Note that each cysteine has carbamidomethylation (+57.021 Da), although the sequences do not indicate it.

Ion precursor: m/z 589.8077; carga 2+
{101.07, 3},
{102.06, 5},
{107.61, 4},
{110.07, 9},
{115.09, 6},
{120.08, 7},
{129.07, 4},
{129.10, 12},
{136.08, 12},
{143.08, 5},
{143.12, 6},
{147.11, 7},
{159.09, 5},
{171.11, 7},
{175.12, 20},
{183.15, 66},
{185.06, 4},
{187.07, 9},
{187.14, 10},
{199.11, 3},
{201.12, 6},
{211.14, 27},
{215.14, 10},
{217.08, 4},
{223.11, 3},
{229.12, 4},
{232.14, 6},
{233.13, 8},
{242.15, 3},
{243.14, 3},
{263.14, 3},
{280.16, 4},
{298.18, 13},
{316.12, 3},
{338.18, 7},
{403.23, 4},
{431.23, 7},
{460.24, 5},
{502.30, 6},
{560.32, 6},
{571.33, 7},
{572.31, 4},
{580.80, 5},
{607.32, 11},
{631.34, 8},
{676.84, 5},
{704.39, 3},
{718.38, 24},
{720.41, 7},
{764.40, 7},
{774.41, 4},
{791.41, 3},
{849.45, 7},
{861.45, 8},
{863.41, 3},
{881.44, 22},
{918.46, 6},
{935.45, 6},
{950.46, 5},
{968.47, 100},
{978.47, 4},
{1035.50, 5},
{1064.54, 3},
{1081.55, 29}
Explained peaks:
y1 +R: 175.12
y3 +VE: 403.23
y4 +V: 502.30
y5 +E: 631.34
y6 +S: 718.38
y7 +Y: 881.44
y8 +S: 968.47
y9 +L: 1081.55
b2 +PL: 211.14
b3 +S: 298.18
y8-H2O: 950.46
y9-NH3: 1064.54
b3-H2O: 280.16
a2: 183.15
parent-H2O²⁺: 580.80
internal LS: 201.12
internal SE: 217.08
internal EV: 229.12
immonium E: 102.06
immonium Y: 136.08
Best match: PLSYSEVVER
Match confidence: 99%
Calculated mass: 1177.5979 Da
Matched intensity: 59%
Residues whose order the peaks leave open: V8-E9

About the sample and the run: Proteolytic enzyme: trypsin. Fragmentation by HCD.